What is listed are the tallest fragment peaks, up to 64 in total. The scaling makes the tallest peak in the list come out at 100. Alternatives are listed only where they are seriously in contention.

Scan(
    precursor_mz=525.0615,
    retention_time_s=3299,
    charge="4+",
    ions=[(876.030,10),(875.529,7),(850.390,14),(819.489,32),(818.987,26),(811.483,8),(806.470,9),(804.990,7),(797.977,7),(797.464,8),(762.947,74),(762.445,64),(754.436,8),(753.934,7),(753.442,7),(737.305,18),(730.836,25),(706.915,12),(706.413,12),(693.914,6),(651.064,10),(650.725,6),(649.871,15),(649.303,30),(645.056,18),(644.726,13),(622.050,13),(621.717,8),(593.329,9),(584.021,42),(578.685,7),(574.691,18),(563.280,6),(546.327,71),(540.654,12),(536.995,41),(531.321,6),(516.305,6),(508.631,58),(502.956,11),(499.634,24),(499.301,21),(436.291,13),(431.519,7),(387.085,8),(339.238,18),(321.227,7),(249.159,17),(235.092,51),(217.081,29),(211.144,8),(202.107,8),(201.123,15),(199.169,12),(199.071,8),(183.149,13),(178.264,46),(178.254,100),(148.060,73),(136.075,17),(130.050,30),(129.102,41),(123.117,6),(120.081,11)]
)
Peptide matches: {"KPLPPLAFKHTVGHIILSE": "very likely, 90%"}
Modified residues: none; Molecular formula: C100H161N25O24; Calculated monoisotopic mass: 2096.2146 Da; Precursor mass error: +1.1 ppm; Intensity explained: 51%; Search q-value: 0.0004; Measured neutral mass: 2096.217 Da; Stretches of unproven order: K1-L3, P5-G13
Peaks accounted for:
762.947  b14^2+ iso1
148.060  y1
546.327  b15^3+
762.445  b14^2+
508.631  b14^3+
235.092  y2
584.021  b16^3+
819.489  b15^2+ iso1
130.050  y1-H2O
217.081  y2-H2O
818.987  b15^2+
339.238  b3
436.291  b4
622.050  b17^3+ iso1
120.081  imm. F
651.064  b18^3+ iso1
876.030  b16^2+ iso1
754.436  b14-NH3^2+ iso1
621.717  b17^3+
321.227  b3-H2O
753.442  b14-H2O^2+
875.529  b16^2+
753.934  b14-NH3^2+
650.725  b18^3+
693.914  b13^2+

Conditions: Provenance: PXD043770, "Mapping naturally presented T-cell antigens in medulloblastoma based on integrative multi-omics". Material from Homo sapiens was analysed. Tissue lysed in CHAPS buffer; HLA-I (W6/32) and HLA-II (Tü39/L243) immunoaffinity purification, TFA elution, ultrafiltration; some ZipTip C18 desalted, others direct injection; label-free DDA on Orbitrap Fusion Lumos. Sample conditions: material: brain tumor tissue; clinical group: medulloblastoma; extract: HLA class II immunoprecipitation (Tü39 and L243). The peptides were not produced by a protease digestion step. Setup: Orbitrap Fusion Lumos, HCD.